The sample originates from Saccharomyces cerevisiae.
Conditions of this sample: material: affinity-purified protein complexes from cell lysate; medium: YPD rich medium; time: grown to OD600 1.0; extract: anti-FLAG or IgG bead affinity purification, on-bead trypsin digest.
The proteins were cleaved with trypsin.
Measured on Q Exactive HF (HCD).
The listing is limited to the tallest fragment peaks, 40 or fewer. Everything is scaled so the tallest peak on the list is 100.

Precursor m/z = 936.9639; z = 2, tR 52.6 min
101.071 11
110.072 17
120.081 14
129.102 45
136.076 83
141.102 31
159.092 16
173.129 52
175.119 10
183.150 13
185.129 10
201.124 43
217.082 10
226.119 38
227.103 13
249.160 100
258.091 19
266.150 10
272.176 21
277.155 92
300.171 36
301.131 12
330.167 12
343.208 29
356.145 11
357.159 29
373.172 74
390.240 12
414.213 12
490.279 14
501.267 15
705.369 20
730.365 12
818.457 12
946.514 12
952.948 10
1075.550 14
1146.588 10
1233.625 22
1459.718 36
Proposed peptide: LWNPESAEQLSQFPAR
Chance of being right: 0.99
Mods: none; Formula: C84H125N23O26; Monoisotopic mass: 1871.9166 Da; Share of listed intensity explained: 29%; Backbone bonds with an ion: 11 of 15; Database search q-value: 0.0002; From protein: Protein transport protein SEC31 (SEC31, P38968); Residues: 284-299; Species: Saccharomyces cerevisiae; Measured neutral mass: 1871.913 Da; Peptide ends: one end was not made by the enzyme; Residues whose order the peaks leave open: L1-W2, P4-E5, S11-Q12, P14-A15
Interpreted peaks: {"300.171": "b(2)", "1459.718": "y(13)", "343.208": "y(3)", "1233.625": "y(11)", "272.176": "a(2)", "705.369": "y(6)", "159.092": "immonium W", "490.279": "y(4)", "120.081": "immonium F", "1075.550": "y(9)", "818.457": "y(7)", "946.514": "y(8)", "414.213": "b(3)", "730.365": "y(13)²⁺", "101.071": "immonium Q", "1146.588": "y(10)", "175.119": "y(1)"}